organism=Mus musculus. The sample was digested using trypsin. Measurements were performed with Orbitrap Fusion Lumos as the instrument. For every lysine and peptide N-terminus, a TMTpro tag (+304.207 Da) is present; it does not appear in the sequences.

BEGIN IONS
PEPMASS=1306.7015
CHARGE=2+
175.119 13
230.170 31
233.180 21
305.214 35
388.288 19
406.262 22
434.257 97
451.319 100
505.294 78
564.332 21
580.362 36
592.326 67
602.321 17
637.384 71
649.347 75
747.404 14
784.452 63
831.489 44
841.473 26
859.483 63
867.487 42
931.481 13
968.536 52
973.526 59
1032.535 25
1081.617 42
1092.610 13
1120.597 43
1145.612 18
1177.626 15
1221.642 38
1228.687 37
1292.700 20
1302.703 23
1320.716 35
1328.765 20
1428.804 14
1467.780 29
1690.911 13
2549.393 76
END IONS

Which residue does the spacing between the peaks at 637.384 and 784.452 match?
Observed difference: 147.068. Matching residue: phenylalanine (F). Residue mass: 147.068.

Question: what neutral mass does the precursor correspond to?
That works out to 2611.388 Da: (m/z − 1.00728) × 2.

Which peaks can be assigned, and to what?
451.319: y1 +K
580.362: y2 +E
637.384: y3 +G
784.452: y4 +F
931.481: y5 +M(ox)
1032.535: y6 +T
1145.612: y7 +L
434.257: b1 +E
505.294: b2 +A
592.326: b3 +S
649.347: b4 +G
859.483: b6 +PI
973.526: b7 +N
1120.597: b8 +F
1221.642: b9 +T
1320.716: b10 +V
1467.780: b11 +F
867.487: y5-CH4SO
968.536: y6-CH4SO
1081.617: y7-CH4SO
1228.687: y8-CH4SO
1428.804: y10-CH4SO
841.473: b6-H2O
1302.703: b10-H2O
406.262: a1
564.332: a3
831.489: a6
305.214: tag ion

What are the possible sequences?
EASGPINFTVFLTM(ox)FGEK (confidence 99%)

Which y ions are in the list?
y1, y2, y3, y4, y5, y6 and y7.

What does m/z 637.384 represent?
mz=637.384; ion=y3; description=the last 3 residues (GEK), charge 1+

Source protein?
Myosin regulatory light chain 11 (Myl11, P97457), residues 73 to 90 (not unique: other genes encoding it, 1).